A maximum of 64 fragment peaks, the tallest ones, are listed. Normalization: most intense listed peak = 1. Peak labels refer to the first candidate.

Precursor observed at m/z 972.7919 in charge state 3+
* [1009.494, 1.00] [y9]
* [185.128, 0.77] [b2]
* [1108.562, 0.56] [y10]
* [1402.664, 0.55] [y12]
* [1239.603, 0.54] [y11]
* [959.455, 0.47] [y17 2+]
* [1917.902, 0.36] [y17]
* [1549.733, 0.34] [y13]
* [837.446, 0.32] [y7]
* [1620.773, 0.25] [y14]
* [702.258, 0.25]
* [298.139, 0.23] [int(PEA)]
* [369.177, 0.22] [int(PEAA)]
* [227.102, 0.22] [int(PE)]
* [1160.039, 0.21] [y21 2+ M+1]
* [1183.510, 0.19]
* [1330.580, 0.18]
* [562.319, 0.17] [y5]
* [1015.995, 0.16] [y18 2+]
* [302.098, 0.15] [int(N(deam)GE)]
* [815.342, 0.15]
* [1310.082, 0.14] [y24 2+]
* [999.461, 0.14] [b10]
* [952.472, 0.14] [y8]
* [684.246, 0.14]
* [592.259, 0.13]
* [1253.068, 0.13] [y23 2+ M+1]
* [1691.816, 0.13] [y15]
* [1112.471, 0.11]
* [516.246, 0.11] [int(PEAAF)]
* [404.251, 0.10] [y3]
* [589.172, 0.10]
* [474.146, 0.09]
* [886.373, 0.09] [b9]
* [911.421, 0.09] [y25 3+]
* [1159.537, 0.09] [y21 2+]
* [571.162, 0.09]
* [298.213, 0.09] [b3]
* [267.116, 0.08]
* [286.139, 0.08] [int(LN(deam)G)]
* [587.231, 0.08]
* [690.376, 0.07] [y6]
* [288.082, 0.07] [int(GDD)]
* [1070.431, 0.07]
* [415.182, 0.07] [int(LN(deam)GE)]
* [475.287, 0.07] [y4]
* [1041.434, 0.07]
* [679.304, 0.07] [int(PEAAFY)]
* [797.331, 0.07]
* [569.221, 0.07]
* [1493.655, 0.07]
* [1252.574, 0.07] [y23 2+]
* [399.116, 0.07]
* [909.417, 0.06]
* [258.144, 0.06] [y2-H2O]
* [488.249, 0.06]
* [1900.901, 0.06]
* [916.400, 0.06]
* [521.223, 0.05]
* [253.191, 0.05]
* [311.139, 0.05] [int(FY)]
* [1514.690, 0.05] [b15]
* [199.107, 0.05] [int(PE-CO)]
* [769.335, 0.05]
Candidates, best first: {"AILN(deam)GEGDDLPEAAFYMVGDFQSAKEK": "90%"}
Modified residues: deamidation on N4 | Calculated mass: 2915.3535 Da | Matched intensity: 78% | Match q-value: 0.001 | Protein match: ATP synthase subunit beta (CTHT_0006240, G0RYC9) | Residues: 485-511 | Species: Chaetomium thermophilum | Precursor neutral mass: 2915.354 Da | Order not fixed by the main ion series: A1-I2, G5-E6, G7-D9, P11-E12, K25-K27

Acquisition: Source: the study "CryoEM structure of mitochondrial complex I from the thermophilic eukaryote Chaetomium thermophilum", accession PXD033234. This sample is of Thermochaetoides thermophila origin. The sample: material: purified mitochondrial complex I. The enzyme used for digestion was trypsin. Instrument = Orbitrap Fusion Lumos; fragmentation = HCD.